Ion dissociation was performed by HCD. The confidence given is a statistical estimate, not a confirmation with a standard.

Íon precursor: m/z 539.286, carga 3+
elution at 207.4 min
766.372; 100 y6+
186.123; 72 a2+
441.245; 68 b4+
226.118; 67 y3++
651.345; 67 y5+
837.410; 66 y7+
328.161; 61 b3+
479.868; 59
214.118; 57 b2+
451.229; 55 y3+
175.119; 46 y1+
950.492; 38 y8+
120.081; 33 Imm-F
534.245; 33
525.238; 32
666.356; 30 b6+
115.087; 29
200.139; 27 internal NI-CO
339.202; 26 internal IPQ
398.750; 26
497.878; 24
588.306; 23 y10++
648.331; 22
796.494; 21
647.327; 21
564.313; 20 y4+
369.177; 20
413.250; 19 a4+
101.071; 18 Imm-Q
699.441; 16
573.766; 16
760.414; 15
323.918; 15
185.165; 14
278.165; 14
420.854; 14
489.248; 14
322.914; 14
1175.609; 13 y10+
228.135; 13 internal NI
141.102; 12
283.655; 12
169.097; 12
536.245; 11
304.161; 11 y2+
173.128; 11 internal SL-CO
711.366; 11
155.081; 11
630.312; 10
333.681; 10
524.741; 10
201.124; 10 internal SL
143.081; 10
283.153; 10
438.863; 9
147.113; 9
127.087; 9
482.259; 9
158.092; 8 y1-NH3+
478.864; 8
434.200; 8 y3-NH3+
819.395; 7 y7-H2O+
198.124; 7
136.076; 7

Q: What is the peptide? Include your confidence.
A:
1. NVNIPQLADSLFER: 0.99

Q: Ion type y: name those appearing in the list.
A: y1, y2, y3, y4, y5, y6, y7, y8 and y10.

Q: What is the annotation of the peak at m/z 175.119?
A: mz=175.119; ion=y1+; description=the last residue (R), charge 1+